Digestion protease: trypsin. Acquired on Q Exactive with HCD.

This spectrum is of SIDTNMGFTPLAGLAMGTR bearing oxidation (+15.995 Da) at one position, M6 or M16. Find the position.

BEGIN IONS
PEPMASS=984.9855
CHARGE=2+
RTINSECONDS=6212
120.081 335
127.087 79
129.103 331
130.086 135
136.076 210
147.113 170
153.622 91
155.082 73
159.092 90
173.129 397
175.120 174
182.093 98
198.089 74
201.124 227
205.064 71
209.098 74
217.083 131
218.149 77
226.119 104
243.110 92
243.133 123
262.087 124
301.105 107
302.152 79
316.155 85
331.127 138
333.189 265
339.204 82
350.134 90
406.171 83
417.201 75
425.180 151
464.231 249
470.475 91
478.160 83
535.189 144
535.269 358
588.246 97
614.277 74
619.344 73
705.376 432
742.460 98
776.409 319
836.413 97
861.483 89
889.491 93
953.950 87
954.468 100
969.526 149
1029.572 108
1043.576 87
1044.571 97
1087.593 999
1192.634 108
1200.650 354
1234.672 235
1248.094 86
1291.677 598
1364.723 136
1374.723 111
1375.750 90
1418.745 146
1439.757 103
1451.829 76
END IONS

Compatible with y7 at 705.376, y11 at 1087.593 and y13 at 1291.677: M6. Not compatible: M16. It is on M6, making the peptide SIDTNM(ox)GFTPLAGLAMGTR.

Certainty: probable
Marked peaks: y1 175.12, y3 333.19, y4 464.23, y5 535.27, y7 705.38, y8 776.41, y9 889.49, y11 1087.59, y12 1234.67, y13 1291.68, b2 201.12, b3 316.16, b4 417.20, y10-NH3 969.53, y14-CH4SO 1374.72, b6-CH4SO 614.28, a2 173.13, internal-M(ox)G 205.06, internal-DT 217.08, internal-NM(ox) 262.09, internal-DTN 331.13, internal-PLAG 339.20, internal-DTNM(ox) 478.16, imm(F) 120.08